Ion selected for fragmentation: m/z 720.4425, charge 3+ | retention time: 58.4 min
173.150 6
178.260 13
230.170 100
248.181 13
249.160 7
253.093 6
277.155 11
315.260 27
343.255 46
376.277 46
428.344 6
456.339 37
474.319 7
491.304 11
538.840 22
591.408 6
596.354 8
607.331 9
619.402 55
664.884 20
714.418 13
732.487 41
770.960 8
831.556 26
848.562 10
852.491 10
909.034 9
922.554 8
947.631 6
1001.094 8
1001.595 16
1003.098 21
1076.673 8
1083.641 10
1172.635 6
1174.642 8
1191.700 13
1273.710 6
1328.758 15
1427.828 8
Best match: (+229.16)-IIYIVHDEVK(+229.16)DK(+229.16) [0.99]
Elemental formula: C92[13C]12H170N19[15N]3O26; Calculated mass: 2158.2970 Da; Error: +4.0 ppm; Explained intensity: 84%; Cleavages seen: 11 of 11; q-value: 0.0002; Observed mass: 2158.306 Da
Annotation: 230.17 (whole tag) | 249.16 (int(IY-CO)) | 253.09 (int(HD)) | 277.16 (int(IY)) | 315.26 (a1) | 343.26 (b1) | 376.28 (y1) | 428.34 (a2) | 456.34 (b2) | 474.32 (y4 2+) | 491.30 (y2) | 538.84 (y5 2+) | 591.41 (a3) | 596.35 (y6 2+) | 619.40 (b3) | 664.88 (y7 2+) | 714.42 (y8 2+) | 732.49 (b4) | 770.96 (y9 2+) | 831.56 (b5) | 848.56 (y3) | 852.49 (y10 2+) | 909.03 (y11 2+) | 947.63 (y4) | 1076.67 (y5) | 1083.64 (b7) | 1191.70 (y6) | 1328.76 (y7) | 1427.83 (y8)

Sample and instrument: Derived from Cricetulus griseus. RIPA lysis, DTT/iodoacetamide, SP3 cleanup, on-bead trypsin digestion, TMT10plex labelling, pooling, basic reversed-phase fractionation into 24 fractions; nanoLC C18 90 min gradient, Orbitrap Fusion Lumos, data-dependent top-15 HCD MS2. Conditions of this sample: tmt channels: CHO-K1-IgG cells, CHL-YN-IgG cells, lung tissue (triplicates); fraction: 12. Protein digestion was performed with trypsin. How were the spectra acquired? On Orbitrap Fusion Lumos, using HCD.